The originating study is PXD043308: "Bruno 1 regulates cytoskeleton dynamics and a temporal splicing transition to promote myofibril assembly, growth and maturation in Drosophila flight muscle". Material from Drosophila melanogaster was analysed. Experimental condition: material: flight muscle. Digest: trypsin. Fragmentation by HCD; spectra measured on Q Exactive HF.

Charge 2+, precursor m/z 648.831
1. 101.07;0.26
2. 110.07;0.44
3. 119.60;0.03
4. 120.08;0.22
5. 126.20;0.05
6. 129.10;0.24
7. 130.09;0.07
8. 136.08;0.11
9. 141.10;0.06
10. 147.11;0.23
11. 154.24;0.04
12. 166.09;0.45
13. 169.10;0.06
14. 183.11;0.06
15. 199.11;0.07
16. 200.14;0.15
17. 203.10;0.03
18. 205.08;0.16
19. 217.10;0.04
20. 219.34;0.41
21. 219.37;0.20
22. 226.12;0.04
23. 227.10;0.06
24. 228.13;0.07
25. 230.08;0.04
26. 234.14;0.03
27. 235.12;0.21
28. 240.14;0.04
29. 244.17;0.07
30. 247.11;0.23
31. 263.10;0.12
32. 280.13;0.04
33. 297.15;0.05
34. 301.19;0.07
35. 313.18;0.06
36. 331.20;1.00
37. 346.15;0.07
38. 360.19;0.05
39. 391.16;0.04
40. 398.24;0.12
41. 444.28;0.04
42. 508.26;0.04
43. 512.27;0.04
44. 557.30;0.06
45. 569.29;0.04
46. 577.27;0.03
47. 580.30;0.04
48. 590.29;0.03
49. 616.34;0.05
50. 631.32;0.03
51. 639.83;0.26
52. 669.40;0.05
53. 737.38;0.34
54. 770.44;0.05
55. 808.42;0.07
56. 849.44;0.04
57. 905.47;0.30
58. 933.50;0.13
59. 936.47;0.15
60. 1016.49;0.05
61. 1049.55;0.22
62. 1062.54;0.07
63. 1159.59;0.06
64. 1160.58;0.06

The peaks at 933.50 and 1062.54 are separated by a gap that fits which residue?
Difference 129.04, in line with glutamate (E) (residue mass 129.04).

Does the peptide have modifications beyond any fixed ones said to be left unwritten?
Modifications to report: none.

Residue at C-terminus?
Lysine (K).

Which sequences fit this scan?
HPEYTGPTLGPK
Conf.: 99%

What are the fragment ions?
110.07 (imm(H)), 129.10 (y1-H2O), 130.09 (y1-NH3), 136.08 (imm(Y)), 147.11 (y1), 235.12 (b2), 244.17 (y2), 301.19 (y3), 346.15 (b3-H2O), 580.30 (y11^2+), 639.83 (precursor-H2O^2+), 669.40 (y7), 770.44 (y8), 933.50 (y9), 1062.54 (y10), 1159.59 (y11), 1160.58 (y11 13C)
Probable co-eluting peptide: FDQPAPAGTTYK (2+), giving 263.10 (b2), 391.16 (b3), 512.27 (y4), 569.29 (y5), 737.38 (y7), 808.42 (y8), 905.47 (y9)